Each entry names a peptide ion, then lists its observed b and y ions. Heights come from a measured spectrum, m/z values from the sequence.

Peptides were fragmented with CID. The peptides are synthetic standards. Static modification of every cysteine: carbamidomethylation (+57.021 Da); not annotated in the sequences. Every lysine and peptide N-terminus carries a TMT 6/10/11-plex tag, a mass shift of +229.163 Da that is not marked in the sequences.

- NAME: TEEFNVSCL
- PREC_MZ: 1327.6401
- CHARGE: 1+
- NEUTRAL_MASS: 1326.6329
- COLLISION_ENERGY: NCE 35
• 460.260|110 b2
• 589.303|270 b3
• 736.371|260 b4
• 850.414|999 b5
• 949.483|969 b6
• 1036.515|420 b7
• 1196.546|250 b8

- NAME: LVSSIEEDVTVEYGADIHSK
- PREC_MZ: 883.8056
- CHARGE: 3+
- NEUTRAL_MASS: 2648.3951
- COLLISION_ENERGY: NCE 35
• 300.687|110 y3^2
• 343.254|110 b1
• 357.229|150 y4^2
• 376.276|360 y1
• 414.742|110 y5^2
• 442.323|619 b2
• 450.261|50 y6^2
• 463.308|709 y2
• 478.772|200 y7^2
• 529.355|80 b3
• 560.303|250 y8^2
• 600.367|999 y3
• 616.387|310 b4
• 624.825|110 y9^2
• 674.359|70 y10^2
• 713.451|480 y4
• 724.883|190 y11^2
• 729.471|549 b5
• 774.417|160 y12^2
• 828.478|420 y5
• 831.930|110 y13^2
• 858.513|400 b6
• 896.452|30 y14^2
• 899.515|200 y6
• 956.536|959 y7
• 960.973|100 y15^2
• 987.556|370 b7
• 1017.515|20 y16^2
• 1061.031|80 y17^2
• 1094.055|420 b18^2
• 1102.583|639 b8
• 1104.547|160 y18^2
• 1119.600|559 y8
• 1137.571|310 b19^2
• 1154.081|110 y19^2
• 1201.651|569 b9
• 1248.642|500 y9
• 1302.699|230 b10
• 1347.711|140 y10
• 1401.767|100 b11
• 1448.758|80 y11
• 1530.810|230 b12
• 1547.827|30 y12
• 1693.873|70 b13
• 1936.959|80 b16

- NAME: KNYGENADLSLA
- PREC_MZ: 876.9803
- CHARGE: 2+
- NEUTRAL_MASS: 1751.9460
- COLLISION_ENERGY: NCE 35
• 582.824|30 b6^2
• 587.428|20 b1
• 618.343|60 b7^2
• 675.856|999 b8^2
• 701.471|20 b2
• 703.362|10 y7
• 732.398|420 b9^2
• 775.914|569 b10^2
• 832.405|250 y8
• 864.534|10 b3
• 1050.598|40 b5
• 1164.641|20 b6
• 1235.678|20 b7
• 1350.705|10 b8